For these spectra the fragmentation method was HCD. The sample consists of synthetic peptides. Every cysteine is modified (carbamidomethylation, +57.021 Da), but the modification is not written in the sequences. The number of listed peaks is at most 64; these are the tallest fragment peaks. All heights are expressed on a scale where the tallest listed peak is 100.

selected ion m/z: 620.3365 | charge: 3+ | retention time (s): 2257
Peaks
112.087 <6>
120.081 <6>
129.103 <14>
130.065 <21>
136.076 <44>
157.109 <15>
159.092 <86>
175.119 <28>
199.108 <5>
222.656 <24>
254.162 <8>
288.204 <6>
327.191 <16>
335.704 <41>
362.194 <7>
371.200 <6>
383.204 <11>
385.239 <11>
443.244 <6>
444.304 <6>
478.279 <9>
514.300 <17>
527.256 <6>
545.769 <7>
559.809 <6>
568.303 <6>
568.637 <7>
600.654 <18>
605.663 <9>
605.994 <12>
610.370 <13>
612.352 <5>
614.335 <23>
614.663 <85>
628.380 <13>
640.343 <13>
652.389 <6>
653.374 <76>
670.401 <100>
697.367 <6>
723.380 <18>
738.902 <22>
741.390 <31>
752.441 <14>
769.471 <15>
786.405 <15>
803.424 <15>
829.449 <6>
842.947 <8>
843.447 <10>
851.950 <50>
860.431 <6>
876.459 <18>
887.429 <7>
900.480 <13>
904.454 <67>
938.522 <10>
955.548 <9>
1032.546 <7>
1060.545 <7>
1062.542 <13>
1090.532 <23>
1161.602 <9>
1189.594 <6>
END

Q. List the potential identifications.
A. RPEGSLTYWVPERLR [0.99]

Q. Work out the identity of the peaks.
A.
112.087  Imm-R-NH3
136.076  Imm-Y
157.109  y1-H2O
159.092  Imm-W
175.119  y1
222.656  y3++
254.162  b2
288.204  y2
327.191  y5-NH3++
335.704  y5++
362.194  b7-H2O++
371.200  b7++
383.204  b3
385.239  y6++
444.304  y3
478.279  y7++
527.256  b5
545.769  b9++
559.809  y8++
568.303  y14+++
568.637  y14+++ M+1
612.352  a6
614.335  precursor-H2O+++
614.663  precursor-NH3+++
640.343  b6
652.389  y5-H2O
653.374  y5-NH3
670.401  y5
723.380  b7-H2O
738.902  y12++
741.390  b7
752.441  y6-NH3
769.471  y6
786.405  b13++
803.424  y13++
842.947  b14++
843.447  b14++ M+1
851.950  y14++
876.459  a8
887.429  b8-NH3
904.454  b8
938.522  y7-NH3
955.548  y7
1062.542  a9
1090.532  b9
1161.602  a10
1189.594  b10